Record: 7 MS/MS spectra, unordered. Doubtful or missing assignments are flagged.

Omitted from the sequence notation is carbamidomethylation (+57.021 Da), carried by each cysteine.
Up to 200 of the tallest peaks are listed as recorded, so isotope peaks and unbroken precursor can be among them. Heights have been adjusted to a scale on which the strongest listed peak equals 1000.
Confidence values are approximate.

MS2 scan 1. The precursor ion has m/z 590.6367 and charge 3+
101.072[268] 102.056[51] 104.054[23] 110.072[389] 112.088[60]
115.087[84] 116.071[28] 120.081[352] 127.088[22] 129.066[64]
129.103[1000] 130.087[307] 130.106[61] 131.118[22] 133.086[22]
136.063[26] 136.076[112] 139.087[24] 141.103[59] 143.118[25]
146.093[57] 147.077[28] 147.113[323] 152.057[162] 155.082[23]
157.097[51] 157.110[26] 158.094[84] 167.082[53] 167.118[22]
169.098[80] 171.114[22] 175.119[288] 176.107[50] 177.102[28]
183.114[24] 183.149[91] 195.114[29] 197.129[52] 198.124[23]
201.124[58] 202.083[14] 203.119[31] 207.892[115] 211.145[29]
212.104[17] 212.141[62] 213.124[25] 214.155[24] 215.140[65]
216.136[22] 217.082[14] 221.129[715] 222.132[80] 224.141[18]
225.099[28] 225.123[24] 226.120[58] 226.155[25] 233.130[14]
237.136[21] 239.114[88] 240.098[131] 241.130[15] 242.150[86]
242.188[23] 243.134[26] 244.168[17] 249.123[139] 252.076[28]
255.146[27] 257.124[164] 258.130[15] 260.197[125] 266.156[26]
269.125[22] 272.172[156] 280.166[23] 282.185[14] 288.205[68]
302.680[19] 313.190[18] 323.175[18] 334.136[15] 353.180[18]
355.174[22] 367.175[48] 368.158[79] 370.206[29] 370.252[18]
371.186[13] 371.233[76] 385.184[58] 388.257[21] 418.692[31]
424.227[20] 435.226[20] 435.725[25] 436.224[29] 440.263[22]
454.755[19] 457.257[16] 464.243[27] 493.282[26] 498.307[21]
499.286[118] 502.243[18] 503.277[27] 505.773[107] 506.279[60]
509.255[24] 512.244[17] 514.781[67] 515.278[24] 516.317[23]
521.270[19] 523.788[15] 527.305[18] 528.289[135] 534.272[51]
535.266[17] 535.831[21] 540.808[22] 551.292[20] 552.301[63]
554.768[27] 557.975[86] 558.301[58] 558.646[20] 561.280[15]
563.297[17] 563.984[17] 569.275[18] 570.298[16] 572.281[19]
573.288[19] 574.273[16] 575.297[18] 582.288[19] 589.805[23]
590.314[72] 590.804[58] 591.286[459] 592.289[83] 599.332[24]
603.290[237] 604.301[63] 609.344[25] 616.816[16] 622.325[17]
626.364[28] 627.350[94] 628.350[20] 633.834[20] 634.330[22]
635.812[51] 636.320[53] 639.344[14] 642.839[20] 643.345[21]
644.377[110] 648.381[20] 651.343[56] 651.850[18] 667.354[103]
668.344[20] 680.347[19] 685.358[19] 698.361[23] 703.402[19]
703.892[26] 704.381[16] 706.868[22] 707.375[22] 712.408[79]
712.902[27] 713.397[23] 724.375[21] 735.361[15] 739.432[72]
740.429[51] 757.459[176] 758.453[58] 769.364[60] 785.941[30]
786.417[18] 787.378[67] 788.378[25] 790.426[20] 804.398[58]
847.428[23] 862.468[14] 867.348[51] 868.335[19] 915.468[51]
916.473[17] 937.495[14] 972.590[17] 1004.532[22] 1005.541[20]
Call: TFERS[Phospho]PSKLQQQIK
How sure: fairly high, 95%
Not ruled out: TFERSPS[Phospho]KLQQQIK [very low, 5%]
These differ only in where the modification sits.
Error: +0.5 ppm; Residues the ladder does not order: T1-F2, E3-R4, S5-P6, S7-K8
Marked peaks (first sequence):
imm(Q): 101.072
imm(E): 102.056
imm(R-NH3): 112.088
imm(F): 120.081
y1-H2O: 129.103
y1-NH3: 130.087
y1-H2O 13C: 130.106
y1: 147.113
a2: 221.129
a2 13C: 222.132
y2-H2O: 242.188
b2: 249.123
y2: 260.197
internal-PSK: 313.190
y3-NH3: 371.233
internal-QQQ: 385.184
y3: 388.257
y4-H2O: 498.307
y4-NH3: 499.286
b9-H3PO4^2: 514.781
b9-H3PO4^2 13C: 515.278
y4: 516.317
b4: 534.272
b9-H2O^2: 554.768
precursor-H3PO4^3: 557.975
b5-H3PO4: 603.290
y5-NH3: 627.350
y5-NH3 13C: 628.350
b11-H3PO4^2: 642.839
b11-H3PO4^2 13C: 643.345
y5: 644.377
b12-H3PO4^2: 706.868
b12-H3PO4^2 13C: 707.375
y12-H3PO4^2: 712.408
y6: 757.459
y13-H3PO4^2: 785.941
b7-H3PO4: 787.378
b7-H3PO4 13C: 788.378
b7-H2O: 867.348
b7-NH3: 868.335
b8-H3PO4: 915.468
b8-H3PO4 13C: 916.473
y8: 972.590

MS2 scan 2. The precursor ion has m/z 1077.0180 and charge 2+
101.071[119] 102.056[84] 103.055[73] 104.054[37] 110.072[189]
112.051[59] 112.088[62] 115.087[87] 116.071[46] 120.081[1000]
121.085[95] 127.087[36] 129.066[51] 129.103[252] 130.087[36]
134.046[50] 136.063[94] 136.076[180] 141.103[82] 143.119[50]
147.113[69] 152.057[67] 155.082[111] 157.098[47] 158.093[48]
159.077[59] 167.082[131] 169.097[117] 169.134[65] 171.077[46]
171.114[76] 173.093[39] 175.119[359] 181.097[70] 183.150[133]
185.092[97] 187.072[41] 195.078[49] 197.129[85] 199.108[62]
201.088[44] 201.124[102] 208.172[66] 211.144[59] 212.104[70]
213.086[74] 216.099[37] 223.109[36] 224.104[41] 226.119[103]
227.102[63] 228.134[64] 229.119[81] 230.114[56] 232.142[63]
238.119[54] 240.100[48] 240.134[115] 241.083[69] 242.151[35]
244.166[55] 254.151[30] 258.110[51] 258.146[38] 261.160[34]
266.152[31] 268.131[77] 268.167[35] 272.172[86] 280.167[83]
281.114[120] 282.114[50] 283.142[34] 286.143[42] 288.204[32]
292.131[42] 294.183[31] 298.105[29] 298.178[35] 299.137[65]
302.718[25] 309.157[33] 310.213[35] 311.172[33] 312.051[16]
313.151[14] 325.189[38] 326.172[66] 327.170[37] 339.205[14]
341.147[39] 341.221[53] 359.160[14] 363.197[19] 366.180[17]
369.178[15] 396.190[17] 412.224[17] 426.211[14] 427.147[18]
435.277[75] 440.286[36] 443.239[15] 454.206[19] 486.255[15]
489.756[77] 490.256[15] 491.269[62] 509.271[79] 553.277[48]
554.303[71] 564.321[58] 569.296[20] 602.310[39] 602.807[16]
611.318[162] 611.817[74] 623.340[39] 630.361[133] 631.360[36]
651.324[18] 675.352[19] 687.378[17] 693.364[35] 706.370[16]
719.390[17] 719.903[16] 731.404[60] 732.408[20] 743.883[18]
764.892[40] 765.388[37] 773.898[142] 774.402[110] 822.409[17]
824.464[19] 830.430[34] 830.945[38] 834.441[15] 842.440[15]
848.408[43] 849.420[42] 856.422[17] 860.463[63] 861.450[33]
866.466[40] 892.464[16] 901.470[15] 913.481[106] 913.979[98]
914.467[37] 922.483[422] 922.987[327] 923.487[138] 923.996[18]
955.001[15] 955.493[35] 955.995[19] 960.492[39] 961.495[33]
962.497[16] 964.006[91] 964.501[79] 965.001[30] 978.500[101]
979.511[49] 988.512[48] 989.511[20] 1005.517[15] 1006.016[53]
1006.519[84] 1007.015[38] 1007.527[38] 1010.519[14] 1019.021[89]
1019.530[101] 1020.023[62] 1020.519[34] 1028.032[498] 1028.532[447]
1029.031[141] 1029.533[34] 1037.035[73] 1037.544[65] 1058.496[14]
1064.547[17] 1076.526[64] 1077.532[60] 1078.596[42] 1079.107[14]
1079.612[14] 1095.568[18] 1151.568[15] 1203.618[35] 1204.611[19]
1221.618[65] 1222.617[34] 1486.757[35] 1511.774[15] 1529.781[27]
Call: AGT[Phospho]PSLPLDKDEREEFLR
How sure: low, 50%
Not ruled out: AGTPS[Phospho]LPLDKDEREEFLR [low, 40%]
These differ only in where the modification sits.
Marked peaks (first sequence):
a2: 101.071
imm(E): 102.056
imm(R-NH3): 112.088
imm(F): 120.081
imm(F) 13C: 121.085
b2: 129.066
y1-NH3: 158.093
y1: 175.119
b3-H3PO4: 212.104
internal-PSL-H2O: 280.167
y2: 288.204
internal-PSL: 298.178
b4-H3PO4: 309.157
internal-PLD: 326.172
b5-H3PO4: 396.190
y3: 435.277
b6-H3PO4: 509.271
y4: 564.321
internal-PLDKD: 569.296
y9-H2O^2: 602.310
y9-H2O^2 13C: 602.807
y9^2: 611.318
y9^2 13C: 611.817
internal-PSLPLD: 623.340
y5-H2O: 675.352
y5: 693.364
y12-H2O^2: 764.892
y12-H2O^2 13C: 765.388
y12^2: 773.898
y12^2 13C: 774.402
y13^2: 830.430
b9-H3PO4: 834.441
y15-H2O^2: 913.481
y15-H2O^2 13C: 913.979
y15^2: 922.483
y15^2 13C: 922.987
y15^2 13C2: 923.487
y15^2 13C3: 923.996
y7-H2O: 960.492
y7-H2O 13C: 961.495
y7-H2O 13C2: 962.497
y16-H3PO4^2: 964.006
y16-H3PO4^2 13C: 964.501
y16-H3PO4^2 13C2: 965.001
y7: 978.500
y7 13C: 979.511
precursor-H3PO4^2: 1028.032
precursor-H3PO4^2 13C: 1028.532
precursor-H3PO4^2 13C2: 1029.031
precursor-H3PO4^2 13C3: 1029.533
y9-H2O: 1203.618
y9-H2O 13C: 1204.611
y9: 1221.618
y9 13C: 1222.617
y12-NH3: 1529.781

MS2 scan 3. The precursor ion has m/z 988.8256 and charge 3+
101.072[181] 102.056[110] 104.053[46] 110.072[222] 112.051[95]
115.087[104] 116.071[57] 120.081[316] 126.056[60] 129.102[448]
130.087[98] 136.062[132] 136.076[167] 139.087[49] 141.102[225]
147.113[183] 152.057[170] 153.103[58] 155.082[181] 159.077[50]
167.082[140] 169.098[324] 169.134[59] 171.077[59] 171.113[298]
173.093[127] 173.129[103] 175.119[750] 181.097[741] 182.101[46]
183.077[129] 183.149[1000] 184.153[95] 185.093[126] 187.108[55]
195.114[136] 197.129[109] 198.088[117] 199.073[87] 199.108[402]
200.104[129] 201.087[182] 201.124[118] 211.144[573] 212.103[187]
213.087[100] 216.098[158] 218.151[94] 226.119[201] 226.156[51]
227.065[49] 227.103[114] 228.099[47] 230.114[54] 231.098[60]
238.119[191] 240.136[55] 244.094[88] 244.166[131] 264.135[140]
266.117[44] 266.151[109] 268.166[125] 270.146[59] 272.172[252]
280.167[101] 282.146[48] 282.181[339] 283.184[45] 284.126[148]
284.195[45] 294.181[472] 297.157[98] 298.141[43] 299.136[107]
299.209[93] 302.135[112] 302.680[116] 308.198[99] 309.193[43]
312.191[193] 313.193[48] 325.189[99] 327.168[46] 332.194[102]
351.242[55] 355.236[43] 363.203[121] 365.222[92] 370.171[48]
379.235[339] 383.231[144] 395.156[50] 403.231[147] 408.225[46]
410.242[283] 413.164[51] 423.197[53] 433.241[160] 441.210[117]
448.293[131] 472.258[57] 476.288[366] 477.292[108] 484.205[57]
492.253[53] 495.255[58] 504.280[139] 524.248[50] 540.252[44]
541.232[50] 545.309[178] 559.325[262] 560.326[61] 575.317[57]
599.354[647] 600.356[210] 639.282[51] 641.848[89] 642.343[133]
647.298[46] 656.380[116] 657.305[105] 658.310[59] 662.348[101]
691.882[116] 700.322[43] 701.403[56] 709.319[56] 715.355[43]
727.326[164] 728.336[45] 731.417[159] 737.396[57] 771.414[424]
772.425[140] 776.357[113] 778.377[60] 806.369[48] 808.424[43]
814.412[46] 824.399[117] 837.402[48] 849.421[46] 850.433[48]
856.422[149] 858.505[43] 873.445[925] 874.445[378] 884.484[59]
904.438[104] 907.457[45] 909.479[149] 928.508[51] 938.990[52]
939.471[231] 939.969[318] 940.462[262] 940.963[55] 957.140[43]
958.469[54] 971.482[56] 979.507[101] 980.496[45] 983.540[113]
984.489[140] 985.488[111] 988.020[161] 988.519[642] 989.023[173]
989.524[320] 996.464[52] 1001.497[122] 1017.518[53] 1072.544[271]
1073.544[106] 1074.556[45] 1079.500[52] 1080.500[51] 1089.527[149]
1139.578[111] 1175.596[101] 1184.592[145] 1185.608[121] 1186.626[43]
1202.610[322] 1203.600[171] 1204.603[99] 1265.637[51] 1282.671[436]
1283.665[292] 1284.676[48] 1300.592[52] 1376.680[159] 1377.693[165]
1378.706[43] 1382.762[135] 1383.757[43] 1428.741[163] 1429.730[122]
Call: EATEAGVS[Phospho]PPPALPTLAPIAQPNSAATNAK
How sure: fairly high, 90%
Not ruled out: EATEAGVSPPPALPT[Phospho]LAPIAQPNSAATNAK [very low, 5%]
These differ only in where the modification sits.
Error: -3.1 ppm; Residues the ladder does not order: E1-A2, E4-L13, P14-A17, P18-I19, P22-N23
Marked peaks (first sequence):
imm(Q): 101.072
a1: 102.056
y1-H2O: 129.102
y1-NH3: 130.087
y1: 147.113
a2: 173.093
b2-H2O: 183.077
b2: 201.087
y2-NH3: 201.124
internal-SAA-H2O: 212.103
y2: 218.151
internal-SAA: 230.114
internal-PPA: 266.151
internal-PAL: 282.181
internal-PAL 13C: 283.184
b3-H2O: 284.126
internal-LPT-H2O: 294.181
internal-AQP: 297.157
internal-PNS: 299.136
b3: 302.135
internal-LPT: 312.191
internal-LPT 13C: 313.193
y3: 332.194
internal-PPPA: 363.203
internal-PNSA: 370.171
internal-PPAL: 379.235
internal-ALPT: 383.231
internal-PIAQ: 410.242
b4-H2O: 413.164
y4: 433.241
internal-PNSAA: 441.210
internal-PPPAL: 476.288
internal-PPPAL 13C: 477.292
b5-H2O: 484.205
y10-H2O^2: 492.253
y5: 504.280
b6-H2O: 541.232
y6: 575.317
y13^2: 641.848
y7: 662.348
b8-H3PO4: 727.326
b8-H3PO4 13C: 728.336
y9-NH3: 856.422
y9: 873.445
y9 13C: 874.445
y10: 1001.497
y11: 1072.544
y11 13C: 1073.544
y11 13C2: 1074.556
b12-H3PO4: 1089.527
b13-H3PO4: 1202.610
y13-NH3: 1265.637
y13: 1282.671
y13 13C: 1283.665
y13 13C2: 1284.676
b13: 1300.592

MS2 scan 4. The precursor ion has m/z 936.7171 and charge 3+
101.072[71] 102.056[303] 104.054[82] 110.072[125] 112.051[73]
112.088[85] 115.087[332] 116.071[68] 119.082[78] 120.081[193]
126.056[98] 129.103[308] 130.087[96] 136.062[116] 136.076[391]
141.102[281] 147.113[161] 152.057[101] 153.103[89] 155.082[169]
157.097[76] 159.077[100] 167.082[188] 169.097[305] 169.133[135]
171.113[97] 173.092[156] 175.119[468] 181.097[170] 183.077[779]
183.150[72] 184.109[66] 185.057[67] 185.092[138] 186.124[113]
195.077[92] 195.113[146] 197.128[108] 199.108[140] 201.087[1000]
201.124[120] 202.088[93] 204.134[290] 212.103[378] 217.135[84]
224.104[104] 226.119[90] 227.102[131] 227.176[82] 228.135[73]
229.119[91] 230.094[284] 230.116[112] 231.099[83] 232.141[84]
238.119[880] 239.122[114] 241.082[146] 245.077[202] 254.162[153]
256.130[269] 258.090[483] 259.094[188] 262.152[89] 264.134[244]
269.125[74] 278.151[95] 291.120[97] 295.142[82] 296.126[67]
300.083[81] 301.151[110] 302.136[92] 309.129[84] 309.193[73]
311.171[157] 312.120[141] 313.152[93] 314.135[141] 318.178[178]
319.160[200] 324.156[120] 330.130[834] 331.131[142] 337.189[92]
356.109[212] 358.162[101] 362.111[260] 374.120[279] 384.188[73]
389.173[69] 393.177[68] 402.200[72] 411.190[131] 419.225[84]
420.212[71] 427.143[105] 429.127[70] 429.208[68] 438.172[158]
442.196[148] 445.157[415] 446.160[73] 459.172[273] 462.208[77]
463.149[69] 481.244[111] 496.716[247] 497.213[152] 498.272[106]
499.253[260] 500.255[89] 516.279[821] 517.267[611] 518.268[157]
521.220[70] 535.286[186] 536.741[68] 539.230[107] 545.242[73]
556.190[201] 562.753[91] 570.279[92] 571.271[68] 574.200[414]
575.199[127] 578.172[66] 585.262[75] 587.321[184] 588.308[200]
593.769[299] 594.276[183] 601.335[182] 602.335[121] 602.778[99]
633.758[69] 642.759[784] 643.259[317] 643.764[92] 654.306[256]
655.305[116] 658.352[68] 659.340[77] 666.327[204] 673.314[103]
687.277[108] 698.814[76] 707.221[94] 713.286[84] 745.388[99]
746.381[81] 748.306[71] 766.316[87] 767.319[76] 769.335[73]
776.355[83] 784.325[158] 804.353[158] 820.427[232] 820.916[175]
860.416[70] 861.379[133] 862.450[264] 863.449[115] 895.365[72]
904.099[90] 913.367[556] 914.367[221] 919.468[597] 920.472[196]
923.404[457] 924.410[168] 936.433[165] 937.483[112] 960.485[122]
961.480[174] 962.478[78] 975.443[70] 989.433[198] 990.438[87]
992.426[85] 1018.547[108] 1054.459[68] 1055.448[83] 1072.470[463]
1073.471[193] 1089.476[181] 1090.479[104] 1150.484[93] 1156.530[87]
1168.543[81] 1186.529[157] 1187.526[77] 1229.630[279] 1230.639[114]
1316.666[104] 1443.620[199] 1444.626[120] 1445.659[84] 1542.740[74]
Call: GNHETSSAEPASVPCPPS[Phospho]PGDNMFSR
How sure: fairly high, 90%
Not ruled out: none
Error: -0.8 ppm; Residues the ladder does not order: G1-H3, P10-C15, P16-S18, P19-G20, N22-F24
Marked peaks:
imm(E): 102.056
imm(M): 104.054
imm(H): 110.072
imm(R-NH3): 112.088
imm(F): 120.081
y1: 175.119
y2: 262.152
b3-H2O: 291.120
b3: 309.129
b4: 438.172
y8^2: 462.208
b10-H2O^2: 496.716
b10-H2O^2 13C: 497.213
b5-H2O: 521.220
b5: 539.230
y10-H3PO4^2: 545.242
y11-H3PO4^2: 593.769
y11-H3PO4^2 13C: 594.276
y11-H2O^2: 633.758
y11^2: 642.759
y11^2 13C: 643.259
y11^2 13C2: 643.764
y5: 654.306
y5 13C: 655.305
b7: 713.286
b8-H2O: 766.316
b8-H2O 13C: 767.319
y6: 769.335
b8: 784.325
b9-H2O: 895.365
b9: 913.367
b9 13C: 914.367
y8: 923.404
y8 13C: 924.410
y10-H3PO4: 1089.476
y10-H3PO4 13C: 1090.479
b12-H2O: 1150.484
y11-H3PO4: 1186.529
y11-H3PO4 13C: 1187.526
y13-H3PO4: 1443.620
y13-H3PO4 13C: 1444.626

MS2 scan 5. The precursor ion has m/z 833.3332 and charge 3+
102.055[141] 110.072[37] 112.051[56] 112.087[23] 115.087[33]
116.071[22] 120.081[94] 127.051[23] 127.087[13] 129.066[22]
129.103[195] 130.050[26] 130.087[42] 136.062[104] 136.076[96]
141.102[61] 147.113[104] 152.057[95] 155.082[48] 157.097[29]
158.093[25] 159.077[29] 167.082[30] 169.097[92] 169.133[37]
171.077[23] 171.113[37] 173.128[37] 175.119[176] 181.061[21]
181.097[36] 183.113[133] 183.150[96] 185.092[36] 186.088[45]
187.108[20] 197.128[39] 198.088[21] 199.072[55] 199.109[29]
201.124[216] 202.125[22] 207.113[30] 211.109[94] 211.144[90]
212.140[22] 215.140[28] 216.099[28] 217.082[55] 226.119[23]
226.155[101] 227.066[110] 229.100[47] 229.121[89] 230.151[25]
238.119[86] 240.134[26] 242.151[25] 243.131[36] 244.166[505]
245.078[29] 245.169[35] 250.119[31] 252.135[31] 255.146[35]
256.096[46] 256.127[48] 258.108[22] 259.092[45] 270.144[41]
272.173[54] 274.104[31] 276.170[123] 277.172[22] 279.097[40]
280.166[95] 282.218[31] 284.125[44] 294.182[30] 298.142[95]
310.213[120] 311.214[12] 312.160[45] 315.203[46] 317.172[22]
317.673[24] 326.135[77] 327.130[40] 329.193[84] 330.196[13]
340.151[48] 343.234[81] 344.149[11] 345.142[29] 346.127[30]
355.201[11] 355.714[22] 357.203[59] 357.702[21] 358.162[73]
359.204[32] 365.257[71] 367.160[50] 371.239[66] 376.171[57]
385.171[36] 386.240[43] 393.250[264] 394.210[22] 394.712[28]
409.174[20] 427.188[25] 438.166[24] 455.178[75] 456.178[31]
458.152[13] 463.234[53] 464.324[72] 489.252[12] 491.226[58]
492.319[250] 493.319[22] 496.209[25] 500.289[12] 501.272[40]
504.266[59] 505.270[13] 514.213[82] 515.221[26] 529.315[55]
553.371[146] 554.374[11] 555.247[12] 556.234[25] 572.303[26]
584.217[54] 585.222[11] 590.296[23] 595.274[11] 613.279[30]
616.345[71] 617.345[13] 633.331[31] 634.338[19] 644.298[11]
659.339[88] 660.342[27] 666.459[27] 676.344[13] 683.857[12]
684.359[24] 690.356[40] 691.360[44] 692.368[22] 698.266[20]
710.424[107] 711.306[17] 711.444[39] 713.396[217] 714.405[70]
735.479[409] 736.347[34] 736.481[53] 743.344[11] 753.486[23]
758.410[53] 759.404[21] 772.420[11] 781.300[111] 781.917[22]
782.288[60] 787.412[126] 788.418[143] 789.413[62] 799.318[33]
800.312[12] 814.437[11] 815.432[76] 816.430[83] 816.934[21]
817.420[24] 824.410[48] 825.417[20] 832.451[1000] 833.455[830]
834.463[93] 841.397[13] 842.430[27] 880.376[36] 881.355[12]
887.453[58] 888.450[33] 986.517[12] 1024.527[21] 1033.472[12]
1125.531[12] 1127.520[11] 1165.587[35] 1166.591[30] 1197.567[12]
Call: GSEYDGSEYGSES[Phospho]DLEPSGLSPR
How sure: very low, 25%
Not ruled out: GSEY[Phospho]DGSEYGSESDLEPSGLSPR [very low, 15%]; GSEYDGSEY[Phospho]GSESDLEPSGLSPR [very low, 15%]; GSEYDGSEYGS[Phospho]ESDLEPSGLSPR [very low, 10%]; something else [very low, 35%]
These differ only in where the modification sits.
Marked peaks (first sequence):
imm(E): 102.055
imm(R-NH3): 112.087
b2-H2O: 127.051
imm(Y): 136.076
y1-NH3: 158.093
y1: 175.119
y2-NH3: 255.146
b3-H2O: 256.096
y2: 272.173
b3: 274.104
y7^2: 357.203
y7^2 13C: 357.702
y3: 359.204
y5: 529.315
y6: 616.345
y6 13C: 617.345
y7: 713.396
y7 13C: 714.405
y8: 842.430

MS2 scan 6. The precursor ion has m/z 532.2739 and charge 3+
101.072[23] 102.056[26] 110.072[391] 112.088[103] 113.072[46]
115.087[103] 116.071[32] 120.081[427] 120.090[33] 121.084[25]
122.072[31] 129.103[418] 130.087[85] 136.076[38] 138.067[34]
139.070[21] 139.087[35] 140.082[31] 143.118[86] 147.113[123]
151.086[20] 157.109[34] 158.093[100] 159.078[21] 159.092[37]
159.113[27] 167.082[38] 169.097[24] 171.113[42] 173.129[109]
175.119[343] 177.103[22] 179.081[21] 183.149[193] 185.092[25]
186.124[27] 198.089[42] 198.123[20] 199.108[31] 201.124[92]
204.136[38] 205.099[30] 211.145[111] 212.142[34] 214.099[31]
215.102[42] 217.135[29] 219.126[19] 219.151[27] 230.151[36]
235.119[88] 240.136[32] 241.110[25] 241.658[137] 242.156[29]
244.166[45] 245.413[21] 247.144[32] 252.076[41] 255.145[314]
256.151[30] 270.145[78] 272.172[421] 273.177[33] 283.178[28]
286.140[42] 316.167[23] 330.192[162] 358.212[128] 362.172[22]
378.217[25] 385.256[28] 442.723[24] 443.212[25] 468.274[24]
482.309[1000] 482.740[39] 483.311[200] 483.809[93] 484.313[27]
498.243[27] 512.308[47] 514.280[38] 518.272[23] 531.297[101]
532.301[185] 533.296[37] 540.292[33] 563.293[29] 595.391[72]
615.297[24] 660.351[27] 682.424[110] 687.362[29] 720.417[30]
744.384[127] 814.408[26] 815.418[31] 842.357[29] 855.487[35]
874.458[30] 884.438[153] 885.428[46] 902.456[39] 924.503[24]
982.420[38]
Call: LSRNS[Phospho]FGASLPIPR
How sure: fairly high, 95%
Not ruled out: none
Error: -1.9 ppm; Residues the ladder does not order: L1-S2, R3-G7
Marked peaks:
imm(R-NH3): 112.088
imm(F): 120.081
imm(F) 13C: 121.084
y1-H2O: 157.109
y1-NH3: 158.093
internal-AS: 159.078
a2: 173.129
y1: 175.119
internal-FG-CO: 177.103
internal-LP-CO: 183.149
b2: 201.124
internal-FG: 205.099
internal-LP: 211.145
y4^2: 241.658
y2-NH3: 255.145
y2-NH3 13C: 256.151
y2: 272.172
y2 13C: 273.177
y3: 385.256
y4: 482.309
y4 13C: 483.311
y4 13C2: 484.313
b5-H3PO4: 540.292
y5: 595.391
y6: 682.424
b6-H3PO4: 687.362
b7-H3PO4: 744.384
b8-H3PO4: 815.418
b7: 842.357
b9-H3PO4: 902.456
b9-H2O: 982.420

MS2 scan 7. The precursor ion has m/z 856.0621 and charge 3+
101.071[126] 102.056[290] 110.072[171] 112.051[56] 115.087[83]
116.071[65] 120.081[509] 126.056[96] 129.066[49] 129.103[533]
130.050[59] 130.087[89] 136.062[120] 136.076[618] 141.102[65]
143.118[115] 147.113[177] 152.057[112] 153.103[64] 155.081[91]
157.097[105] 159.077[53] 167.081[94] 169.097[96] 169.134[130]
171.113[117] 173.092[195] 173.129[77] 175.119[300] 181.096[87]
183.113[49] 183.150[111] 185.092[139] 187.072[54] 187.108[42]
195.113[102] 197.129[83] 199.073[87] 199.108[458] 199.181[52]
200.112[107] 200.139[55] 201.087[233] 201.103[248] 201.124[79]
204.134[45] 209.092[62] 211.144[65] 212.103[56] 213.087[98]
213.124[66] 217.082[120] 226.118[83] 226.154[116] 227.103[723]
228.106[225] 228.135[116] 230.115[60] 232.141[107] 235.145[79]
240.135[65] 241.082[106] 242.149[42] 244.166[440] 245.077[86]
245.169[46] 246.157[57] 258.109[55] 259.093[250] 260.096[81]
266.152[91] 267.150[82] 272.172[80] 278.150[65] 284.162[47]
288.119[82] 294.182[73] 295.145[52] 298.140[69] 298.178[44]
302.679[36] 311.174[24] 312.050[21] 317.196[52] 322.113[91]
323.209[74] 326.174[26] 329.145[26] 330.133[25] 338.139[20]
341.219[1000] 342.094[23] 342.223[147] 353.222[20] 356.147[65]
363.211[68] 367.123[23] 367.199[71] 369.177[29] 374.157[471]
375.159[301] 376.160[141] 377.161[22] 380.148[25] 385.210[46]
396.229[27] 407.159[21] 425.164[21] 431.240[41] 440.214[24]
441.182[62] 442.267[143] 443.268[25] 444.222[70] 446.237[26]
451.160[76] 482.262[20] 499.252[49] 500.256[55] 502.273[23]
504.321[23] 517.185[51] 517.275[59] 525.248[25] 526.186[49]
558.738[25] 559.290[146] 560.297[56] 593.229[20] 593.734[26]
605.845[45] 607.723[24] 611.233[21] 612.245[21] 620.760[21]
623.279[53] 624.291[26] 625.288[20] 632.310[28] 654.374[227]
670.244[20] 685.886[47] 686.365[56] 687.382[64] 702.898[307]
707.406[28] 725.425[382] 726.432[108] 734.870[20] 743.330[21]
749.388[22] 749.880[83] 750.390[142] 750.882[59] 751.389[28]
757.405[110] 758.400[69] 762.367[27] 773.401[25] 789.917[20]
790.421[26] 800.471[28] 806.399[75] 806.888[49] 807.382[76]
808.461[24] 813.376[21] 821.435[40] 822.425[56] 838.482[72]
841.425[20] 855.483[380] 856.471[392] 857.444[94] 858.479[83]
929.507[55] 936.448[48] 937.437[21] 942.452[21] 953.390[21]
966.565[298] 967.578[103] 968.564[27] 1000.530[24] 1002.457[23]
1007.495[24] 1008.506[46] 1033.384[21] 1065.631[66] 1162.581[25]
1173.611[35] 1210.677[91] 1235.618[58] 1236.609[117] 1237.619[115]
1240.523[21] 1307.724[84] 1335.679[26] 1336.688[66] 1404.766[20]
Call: AESPSDRS[Phospho]PDSEYVGALPSVTPPK
How sure: low, 50%
Not ruled out: AESPS[Phospho]DRSPDSEYVGALPSVTPPK [very low, 15%]; AESPSDRSPDS[Phospho]EYVGALPSVTPPK [very low, 10%]; AES[Phospho]PSDRSPDSEYVGALPSVTPPK [very low, 5%]; something else [very low, 20%]
These differ only in where the modification sits.
Marked peaks (first sequence):
imm(E): 102.056
y1-H2O: 129.103
y1-NH3: 130.087
imm(Y): 136.076
y1: 147.113
y3^2: 171.113
a2: 173.092
b2: 201.087
y4-NH3^2: 213.124
y2-H2O: 226.154
internal-VGA: 228.135
internal-GAL: 242.149
y2: 244.166
y2 13C: 245.169
internal-PSV-H2O: 266.152
internal-PSV: 284.162
b3: 288.119
internal-LPS: 298.178
y3-H2O: 323.209
y3: 341.219
y3 13C: 342.223
y7^2: 363.211
internal-SEY: 380.148
internal-PSVT: 385.210
y4: 442.267
y4 13C: 443.268
internal-PSVTP: 482.262
y12-H2O^2: 605.845
b12-H3PO4^2: 620.760
y7-H2O: 707.406
y7: 725.425
y7 13C: 726.432
b7: 743.330
y10: 966.565
y11: 1065.631
y12-H2O: 1210.677

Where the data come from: Species of origin: Neurospora crassa. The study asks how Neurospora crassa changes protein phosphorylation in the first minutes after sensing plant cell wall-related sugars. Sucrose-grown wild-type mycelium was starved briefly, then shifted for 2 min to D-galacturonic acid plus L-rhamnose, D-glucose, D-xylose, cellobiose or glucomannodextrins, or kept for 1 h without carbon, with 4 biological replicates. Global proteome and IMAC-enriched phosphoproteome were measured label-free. Protease for the digest: trypsin. MS/MS acquired on Q Exactive.